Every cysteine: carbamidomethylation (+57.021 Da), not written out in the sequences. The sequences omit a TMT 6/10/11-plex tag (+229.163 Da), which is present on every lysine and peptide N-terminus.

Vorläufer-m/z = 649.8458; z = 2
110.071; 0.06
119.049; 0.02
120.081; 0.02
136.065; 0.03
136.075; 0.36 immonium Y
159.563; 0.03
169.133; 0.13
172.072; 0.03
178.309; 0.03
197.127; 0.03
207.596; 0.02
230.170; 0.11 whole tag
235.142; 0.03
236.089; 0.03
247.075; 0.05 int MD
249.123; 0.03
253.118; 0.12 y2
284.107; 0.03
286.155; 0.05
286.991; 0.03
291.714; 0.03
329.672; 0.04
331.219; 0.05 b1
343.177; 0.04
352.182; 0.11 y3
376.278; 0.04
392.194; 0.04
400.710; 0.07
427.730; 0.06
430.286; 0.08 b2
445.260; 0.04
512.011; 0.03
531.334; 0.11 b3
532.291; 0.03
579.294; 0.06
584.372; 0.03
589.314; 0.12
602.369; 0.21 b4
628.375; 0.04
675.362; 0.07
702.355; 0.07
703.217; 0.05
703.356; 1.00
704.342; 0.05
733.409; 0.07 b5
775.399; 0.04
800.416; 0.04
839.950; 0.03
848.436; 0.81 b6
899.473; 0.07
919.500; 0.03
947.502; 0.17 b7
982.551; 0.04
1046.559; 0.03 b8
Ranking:
1. TVTAMDVVYA, probability 99%
Mods: only the fixed ones
Theoretical neutral mass: 1297.6791 Da
Precursor error: -1.6 ppm
Explained intensity: 46%
Bonds covered: 8 of 9
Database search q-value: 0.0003
Measured neutral mass: 1297.677 Da
Specificity: one end was not made by the enzyme

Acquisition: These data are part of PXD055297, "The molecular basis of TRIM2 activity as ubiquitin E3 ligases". The study covers Homo sapiens and Mus musculus. Sample conditions: method: TMT isobaric labelling, high pH reversed-phase fractionation, nanoLC-MS/MS DDA; fraction: fraction 10. The protease used was trypsin. The experiment used HCD for fragmentation.